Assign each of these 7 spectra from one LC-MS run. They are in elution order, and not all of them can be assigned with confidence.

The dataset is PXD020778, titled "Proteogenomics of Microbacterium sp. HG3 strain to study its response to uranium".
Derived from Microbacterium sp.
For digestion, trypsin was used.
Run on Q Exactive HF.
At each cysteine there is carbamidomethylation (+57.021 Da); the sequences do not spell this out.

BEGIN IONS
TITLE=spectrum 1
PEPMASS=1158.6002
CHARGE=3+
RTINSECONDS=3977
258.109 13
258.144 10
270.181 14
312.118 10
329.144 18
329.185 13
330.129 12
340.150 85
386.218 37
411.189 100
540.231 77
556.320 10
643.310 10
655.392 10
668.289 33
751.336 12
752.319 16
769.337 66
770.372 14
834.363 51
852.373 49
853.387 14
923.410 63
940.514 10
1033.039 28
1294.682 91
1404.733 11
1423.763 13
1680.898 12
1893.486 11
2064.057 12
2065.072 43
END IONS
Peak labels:
m/z 258.109: int EQ
m/z 258.144: int KE
m/z 270.181: int GLV
m/z 312.118: int EAE-H2O
m/z 329.144: int AEQ
m/z 330.129: int EAE
m/z 340.150: b3+
m/z 386.218: y4+
m/z 411.189: b4+
m/z 540.231: b5+
m/z 556.320: y6+
m/z 655.392: y7+
m/z 668.289: b6+
m/z 751.336: b7-H2O+
m/z 752.319: b7-NH3+
m/z 769.337: b7+
m/z 852.373: b8-H2O+
m/z 923.410: b9-H2O+
m/z 940.514: y10+
m/z 1294.682: y13+
m/z 2064.057: y20+
Likeliest peptide: (-17.03)-QVEAEQTTASGLVIPDTAKEKPQEGEVVAVGPGR
Confidence in the match: highly likely, 90%
Explained intensity: 77% | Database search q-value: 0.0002 | Observed mass: 3472.779 Da

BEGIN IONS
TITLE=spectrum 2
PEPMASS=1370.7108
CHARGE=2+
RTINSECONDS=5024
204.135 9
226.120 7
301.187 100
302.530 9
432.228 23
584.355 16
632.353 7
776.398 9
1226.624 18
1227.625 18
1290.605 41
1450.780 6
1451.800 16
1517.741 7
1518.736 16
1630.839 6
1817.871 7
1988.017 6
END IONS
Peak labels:
m/z 204.135: y2+
m/z 226.120: int PQ
m/z 301.187: y3+
m/z 432.228: y4+
m/z 632.353: y6+
m/z 776.398: y8+
m/z 1226.624: y13-CH4SO+
m/z 1227.625: y13-CH4SO+ isotope
m/z 1290.605: y13+
m/z 1450.780: b15+
m/z 1517.741: y15+
m/z 1630.839: y16+
Likeliest peptide: LLSSGPQAGLGEINLPAM(+15.99)QAGSSIMPGK
Confidence in the match: highly likely, 90%
Explained intensity: 78% | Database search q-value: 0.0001 | Observed mass: 2739.407 Da

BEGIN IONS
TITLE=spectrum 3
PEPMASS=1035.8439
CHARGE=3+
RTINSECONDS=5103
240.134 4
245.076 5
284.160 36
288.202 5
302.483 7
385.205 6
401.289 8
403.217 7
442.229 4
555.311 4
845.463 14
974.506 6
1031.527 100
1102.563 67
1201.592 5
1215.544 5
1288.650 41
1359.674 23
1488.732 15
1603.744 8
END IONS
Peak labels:
m/z 245.076: int DE
m/z 284.160: b3-H2O+
m/z 288.202: y2+
m/z 385.205: b4-H2O+
m/z 401.289: y3+
m/z 403.217: b4+
m/z 442.229: b5-H2O+
m/z 555.311: b6-H2O+
m/z 845.463: y7+
m/z 974.506: y8+
m/z 1031.527: y9+
m/z 1102.563: y10+
m/z 1288.650: y11+
m/z 1359.674: y12+
m/z 1488.732: y13+
m/z 1603.744: y14+
Likeliest peptide: TTVTGIEM(+15.99)FHKQLDEAWAGENCGLLLR
Confidence in the match: highly likely, 90%
Explained intensity: 94% | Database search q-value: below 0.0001 | Observed mass: 3104.510 Da

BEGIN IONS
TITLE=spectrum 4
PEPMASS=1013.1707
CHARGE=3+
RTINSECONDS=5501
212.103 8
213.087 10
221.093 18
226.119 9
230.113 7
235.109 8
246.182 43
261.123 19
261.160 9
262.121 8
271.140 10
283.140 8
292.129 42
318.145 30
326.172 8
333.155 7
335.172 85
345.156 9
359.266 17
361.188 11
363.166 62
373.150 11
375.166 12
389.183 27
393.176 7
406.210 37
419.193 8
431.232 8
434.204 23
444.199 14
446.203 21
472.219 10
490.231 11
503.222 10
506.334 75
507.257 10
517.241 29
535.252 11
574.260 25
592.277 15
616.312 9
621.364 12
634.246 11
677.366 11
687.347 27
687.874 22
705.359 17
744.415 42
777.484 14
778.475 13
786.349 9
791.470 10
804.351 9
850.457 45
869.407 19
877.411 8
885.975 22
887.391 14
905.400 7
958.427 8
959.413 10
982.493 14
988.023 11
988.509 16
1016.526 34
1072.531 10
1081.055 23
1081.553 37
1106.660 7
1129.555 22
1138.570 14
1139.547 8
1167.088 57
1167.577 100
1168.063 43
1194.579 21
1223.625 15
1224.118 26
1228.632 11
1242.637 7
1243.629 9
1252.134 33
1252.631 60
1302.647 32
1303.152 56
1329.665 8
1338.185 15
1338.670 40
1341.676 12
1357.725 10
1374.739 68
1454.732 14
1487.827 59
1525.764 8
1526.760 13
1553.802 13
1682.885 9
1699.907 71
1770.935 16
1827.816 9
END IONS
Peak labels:
m/z 212.103: int ATG-H2O
m/z 213.087: int PD
m/z 221.093: int GY
m/z 230.113: int ATG
m/z 235.109: int YA
m/z 246.182: y2+
m/z 261.160: int FL
m/z 262.121: int GGF
m/z 292.129: int AGY
m/z 326.172: int PDL
m/z 333.155: int GGFA
m/z 335.172: a4+
m/z 345.156: b4-H2O+
m/z 359.266: y3+
m/z 363.166: b4+
m/z 393.176: int GYAT
m/z 406.210: a5+
m/z 434.204: b5+
m/z 506.334: y4+
m/z 507.257: a6+
m/z 517.241: b6-H2O+
m/z 535.252: b6+
m/z 574.260: b7-H2O+
m/z 592.277: b7+
m/z 621.364: y5+
m/z 677.366: a8+
m/z 687.347: b8-H2O+
m/z 687.874: y12++
m/z 705.359: b8+
m/z 744.415: y13++
m/z 791.470: y7+
m/z 850.457: y15++
m/z 877.411: b10+
m/z 885.975: y16++
m/z 988.023: y18++
m/z 1016.526: y19++
m/z 1072.531: y20-NH3++
m/z 1081.055: y20++
m/z 1081.553: y20++ isotope
m/z 1129.555: y21-H2O++
m/z 1138.570: y21++
m/z 1167.088: y22++
m/z 1223.625: y23++
m/z 1224.118: y23++ isotope
m/z 1243.629: y24-NH3++
m/z 1252.134: y24++
m/z 1252.631: y24++ isotope
m/z 1302.647: y25++
m/z 1303.152: y25++ isotope
m/z 1329.665: y26-NH3++
m/z 1338.185: y26++
m/z 1357.725: y12-NH3+
m/z 1374.739: y12+
m/z 1487.827: y13+
m/z 1682.885: y15-NH3+
m/z 1699.907: y15+
m/z 1770.935: y16+
Likeliest peptide: AAGYATGLGDEGGFAPDLPSNREGLDFLVK
Confidence in the match: almost certain, 99%
Explained intensity: 69% | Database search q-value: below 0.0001 | Observed mass: 3036.490 Da

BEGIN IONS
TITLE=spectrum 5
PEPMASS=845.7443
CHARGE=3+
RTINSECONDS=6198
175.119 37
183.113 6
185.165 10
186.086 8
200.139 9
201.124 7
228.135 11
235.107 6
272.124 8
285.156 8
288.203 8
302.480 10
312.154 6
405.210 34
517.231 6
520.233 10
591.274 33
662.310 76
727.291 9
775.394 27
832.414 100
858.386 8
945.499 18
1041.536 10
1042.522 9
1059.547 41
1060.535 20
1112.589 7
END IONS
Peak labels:
m/z 175.119: y1+
m/z 183.113: b2-H2O+
m/z 200.139: int NL-CO
m/z 201.124: b2+
m/z 228.135: int NL
m/z 235.107: int SF
m/z 272.124: int DGV
m/z 285.156: int NLG
m/z 312.154: b3-H2O+
m/z 405.210: y3+
m/z 520.233: y4+
m/z 591.274: y5+
m/z 662.310: y6+
m/z 727.291: b7-H2O+
m/z 775.394: y7+
m/z 832.414: y8+
m/z 858.386: b8+
m/z 945.499: y9+
m/z 1041.536: y10-H2O+
m/z 1042.522: y10-NH3+
m/z 1059.547: y10+
Likeliest peptide: LSENGDEILSFDGVNLGIAADTER
Confidence in the match: highly likely, 90%
Explained intensity: 87% | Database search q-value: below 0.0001 | Observed mass: 2534.211 Da

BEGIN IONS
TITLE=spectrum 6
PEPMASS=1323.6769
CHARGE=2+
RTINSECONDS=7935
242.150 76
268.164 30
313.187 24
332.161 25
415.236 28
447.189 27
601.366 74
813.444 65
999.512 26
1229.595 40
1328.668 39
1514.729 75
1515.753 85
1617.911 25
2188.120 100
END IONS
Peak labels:
m/z 242.150: b3+
m/z 332.161: int APY
m/z 447.189: int PYAD
m/z 601.366: y5+
m/z 813.444: y7+
m/z 999.512: y9+
m/z 1229.595: y11+
m/z 1328.668: y12+
m/z 1514.729: y13+
Likeliest peptide: GLAFAPYADLLWVETGEPDIELAR
Confidence in the match: about even, 60%
Also possible: GLAFAPYADLIWVETGEPDIELAR (less likely, 25%)
Mass alone cannot separate the I and L versions.
Observed mass: 2645.339 Da

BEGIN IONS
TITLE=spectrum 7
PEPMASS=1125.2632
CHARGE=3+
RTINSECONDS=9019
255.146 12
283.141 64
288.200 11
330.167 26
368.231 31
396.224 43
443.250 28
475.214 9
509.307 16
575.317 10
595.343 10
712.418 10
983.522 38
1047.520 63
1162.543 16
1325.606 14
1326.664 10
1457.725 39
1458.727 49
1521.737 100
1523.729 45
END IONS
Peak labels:
m/z 283.141: int PGGA
m/z 288.200: y2+
m/z 330.167: b3+
m/z 396.224: int PGGAI
m/z 443.250: b4+
m/z 509.307: int PGGAIL
m/z 575.317: y5+
m/z 595.343: b6-H2O+
m/z 712.418: b7+
m/z 983.522: y9-CH4SO+
m/z 1047.520: y9+
m/z 1162.543: y10+
m/z 1325.606: y11+
m/z 1457.725: y13-CH4SO+
m/z 1458.727: y13-CH4SO+ isotope
m/z 1521.737: y13+
Likeliest peptide: SLELLGVTDVFGLPGGAILPVYDPLM(+15.99)DASELR
Confidence in the match: highly likely, 90%
Explained intensity: 83% | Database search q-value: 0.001 | Observed mass: 3372.768 Da